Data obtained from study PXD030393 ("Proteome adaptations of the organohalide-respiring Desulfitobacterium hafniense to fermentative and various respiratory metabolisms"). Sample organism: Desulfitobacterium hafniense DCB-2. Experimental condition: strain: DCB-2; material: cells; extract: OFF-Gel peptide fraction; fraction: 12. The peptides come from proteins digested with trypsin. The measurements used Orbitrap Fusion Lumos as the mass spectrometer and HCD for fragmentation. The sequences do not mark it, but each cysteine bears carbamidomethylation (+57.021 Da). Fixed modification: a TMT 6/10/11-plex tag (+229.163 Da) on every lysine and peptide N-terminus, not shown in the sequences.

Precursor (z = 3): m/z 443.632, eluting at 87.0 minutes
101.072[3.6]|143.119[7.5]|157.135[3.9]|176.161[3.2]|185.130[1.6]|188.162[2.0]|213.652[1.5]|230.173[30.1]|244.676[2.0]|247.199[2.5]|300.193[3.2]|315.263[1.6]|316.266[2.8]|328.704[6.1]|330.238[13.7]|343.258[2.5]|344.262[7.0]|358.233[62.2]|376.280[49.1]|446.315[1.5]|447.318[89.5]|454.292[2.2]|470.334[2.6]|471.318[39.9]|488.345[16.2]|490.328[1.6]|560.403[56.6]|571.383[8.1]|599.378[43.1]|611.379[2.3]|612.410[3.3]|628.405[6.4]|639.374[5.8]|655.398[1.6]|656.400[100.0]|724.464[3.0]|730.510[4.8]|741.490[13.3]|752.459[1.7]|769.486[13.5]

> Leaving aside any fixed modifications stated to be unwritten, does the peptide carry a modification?
No modification to report.

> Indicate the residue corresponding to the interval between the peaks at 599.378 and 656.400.
The difference is 57.022, which corresponds to glycine (G), residue mass 57.021.

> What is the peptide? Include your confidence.
#1 QLQGILAK (99%)

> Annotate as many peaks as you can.
mz,ion
101.072,Q immonium
157.135,int(LA-CO)
185.130,int(LA)
230.173,intact tag
330.238,a1
358.233,b1
376.280,y1
447.318,y2
454.292,b2-NH3
471.318,b2
560.403,y3
571.383,a3
599.378,b3
628.405,a4
639.374,b4-NH3
656.400,b4
730.510,y5
741.490,a5
752.459,b5-NH3
769.486,b5

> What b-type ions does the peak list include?
b1, b2, b3, b4 and b5.

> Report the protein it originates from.
Protein GrpE (grpE, B8FUN5), residues 148 to 155.